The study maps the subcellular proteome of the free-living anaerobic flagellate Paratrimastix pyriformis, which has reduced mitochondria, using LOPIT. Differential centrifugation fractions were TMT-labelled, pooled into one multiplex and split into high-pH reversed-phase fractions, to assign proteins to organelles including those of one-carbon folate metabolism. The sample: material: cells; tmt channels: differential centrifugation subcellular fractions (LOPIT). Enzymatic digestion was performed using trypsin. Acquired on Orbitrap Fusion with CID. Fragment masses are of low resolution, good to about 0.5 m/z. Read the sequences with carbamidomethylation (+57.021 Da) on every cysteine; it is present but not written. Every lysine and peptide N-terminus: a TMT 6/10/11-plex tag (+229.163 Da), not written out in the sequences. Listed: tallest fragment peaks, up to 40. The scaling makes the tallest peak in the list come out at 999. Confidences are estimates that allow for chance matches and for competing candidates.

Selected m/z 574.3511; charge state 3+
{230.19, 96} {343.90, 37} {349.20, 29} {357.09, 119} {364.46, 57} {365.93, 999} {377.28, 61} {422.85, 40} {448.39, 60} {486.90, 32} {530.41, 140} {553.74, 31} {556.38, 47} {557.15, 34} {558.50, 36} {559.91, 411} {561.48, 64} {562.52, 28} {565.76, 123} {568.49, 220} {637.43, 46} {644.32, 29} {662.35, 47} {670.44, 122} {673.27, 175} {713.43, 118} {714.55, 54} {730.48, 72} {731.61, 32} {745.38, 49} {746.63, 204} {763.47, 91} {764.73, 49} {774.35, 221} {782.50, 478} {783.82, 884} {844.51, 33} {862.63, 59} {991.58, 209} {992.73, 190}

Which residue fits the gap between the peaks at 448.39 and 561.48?
Subtraction gives 113.09, which matches the residue mass of leucine or isoleucine (L/I) (113.08).

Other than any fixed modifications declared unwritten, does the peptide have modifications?
No, none.

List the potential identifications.
FALTTVEPTKR
Conf.: 0.99

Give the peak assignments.
349.20 = a1 | 365.93 = y4(2+) | 377.28 = b1 | 422.85 = b6-H2O(2+) | 448.39 = b2 | 530.41 = y7(2+) | 561.48 = b3 | 562.52 = b3 13C | 568.49 = prec-H2O(3+) | 637.43 = y9(2+) | 662.35 = b4 | 673.27 = y10(2+) | 713.43 = y4-NH3 | 714.55 = y4-NH3 13C | 730.48 = y4 | 731.61 = y4 13C | 745.38 = b5-H2O | 763.47 = b5 | 774.35 = b10(2+) | 844.51 = b6-H2O | 862.63 = b6 | 991.58 = b7

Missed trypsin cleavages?
Missed after K10; count 1.

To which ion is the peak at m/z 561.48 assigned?
The identity of the m/z 561.48 peak is b3: the first 3 residues (FAL), charge 1+.

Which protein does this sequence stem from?
Mast cell surface antigen-1 (PAPYR_2747, A0ABQ8UVW8), residues 199 to 209.

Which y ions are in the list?
y4, y7, y9 and y10.